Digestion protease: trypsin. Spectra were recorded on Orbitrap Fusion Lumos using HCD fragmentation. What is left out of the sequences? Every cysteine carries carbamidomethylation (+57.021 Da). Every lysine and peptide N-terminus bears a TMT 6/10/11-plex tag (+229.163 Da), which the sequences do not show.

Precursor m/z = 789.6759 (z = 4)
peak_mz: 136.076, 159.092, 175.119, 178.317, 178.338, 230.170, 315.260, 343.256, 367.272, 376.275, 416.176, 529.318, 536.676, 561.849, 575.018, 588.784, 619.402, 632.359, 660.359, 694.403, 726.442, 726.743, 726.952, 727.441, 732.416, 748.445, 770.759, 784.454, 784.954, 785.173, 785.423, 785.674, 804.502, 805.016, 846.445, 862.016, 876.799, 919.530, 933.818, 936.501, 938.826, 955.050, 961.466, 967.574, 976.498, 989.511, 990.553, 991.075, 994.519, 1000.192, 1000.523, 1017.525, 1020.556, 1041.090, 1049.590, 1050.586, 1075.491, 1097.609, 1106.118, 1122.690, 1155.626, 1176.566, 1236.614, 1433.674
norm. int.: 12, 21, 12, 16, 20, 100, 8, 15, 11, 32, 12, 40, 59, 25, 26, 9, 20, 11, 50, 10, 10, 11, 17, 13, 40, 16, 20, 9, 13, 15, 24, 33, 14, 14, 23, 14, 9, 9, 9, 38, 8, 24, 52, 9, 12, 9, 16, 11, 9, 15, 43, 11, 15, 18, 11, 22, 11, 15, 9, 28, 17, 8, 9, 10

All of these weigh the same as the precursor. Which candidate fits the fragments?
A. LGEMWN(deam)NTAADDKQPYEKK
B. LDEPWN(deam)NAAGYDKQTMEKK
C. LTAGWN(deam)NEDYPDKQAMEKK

LGEMWN(deam)NTAADDKQPYEKK, choice A. b and y ions with a match: 24 for A, 3 for B and 4 for C.

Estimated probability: 90%
Other possibilities: LGEMWNN(deam)TAADDKQPYEKK (prob. 5%)
Fragment ions under the best match:
ion	m/z
imm. Y	136.076
imm. W	159.092
tag ion	230.170
a1	315.260
b1	343.256
y2++	367.272
y1	376.275
b3	529.318
y7+++	536.676
y5++	561.849
y8+++	575.018
b4	660.359
y12+++	694.403
y13+++	732.416
y14+++	770.759
precursor-H2O++++	785.173
precursor-NH3++++	785.423
precursor-NH3++++ isotope	785.674
y7++	804.502
b5	846.445
y8++	862.016
y9++	919.530
y10++	955.050
b6	961.466
y11++	990.553
y12++	1041.090
b7	1075.491
y5	1122.690
y14++	1155.626
b8	1176.566
b11	1433.674